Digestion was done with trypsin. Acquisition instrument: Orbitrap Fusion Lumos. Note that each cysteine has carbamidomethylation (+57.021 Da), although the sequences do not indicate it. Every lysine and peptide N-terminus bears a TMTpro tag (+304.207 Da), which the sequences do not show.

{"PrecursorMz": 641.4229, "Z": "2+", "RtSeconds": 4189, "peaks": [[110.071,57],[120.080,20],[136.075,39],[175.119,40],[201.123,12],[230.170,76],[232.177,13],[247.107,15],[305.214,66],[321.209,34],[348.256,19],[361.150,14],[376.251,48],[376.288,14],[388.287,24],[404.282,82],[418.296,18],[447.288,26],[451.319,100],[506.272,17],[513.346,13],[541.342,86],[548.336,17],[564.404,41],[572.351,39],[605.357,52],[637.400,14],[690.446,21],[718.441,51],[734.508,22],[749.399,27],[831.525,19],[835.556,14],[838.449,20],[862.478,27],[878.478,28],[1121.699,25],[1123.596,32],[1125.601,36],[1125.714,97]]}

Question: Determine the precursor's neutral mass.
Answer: By the relation M = (m/z − 1.00728) × 2, M is 1280.831 Da.

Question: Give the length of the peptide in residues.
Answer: Residues: 7.

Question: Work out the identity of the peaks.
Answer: 451.319 y_1 +K, 564.404 y_2 +L, 734.508 y_4 +GI, 835.556 y_5 +T, 376.251 b_1 +A, 447.288 b_2 +A, 548.336 b_3 +T, 605.357 b_4 +G, 718.441 b_5 +I, 831.525 b_6 +L, 348.256 a_1, 690.446 a_5, 305.214 tag ion

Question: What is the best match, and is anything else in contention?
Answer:
1. AATGILK | 99%

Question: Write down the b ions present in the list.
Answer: b1, b2, b3, b4, b5 and b6.

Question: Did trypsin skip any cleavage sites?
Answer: No, none.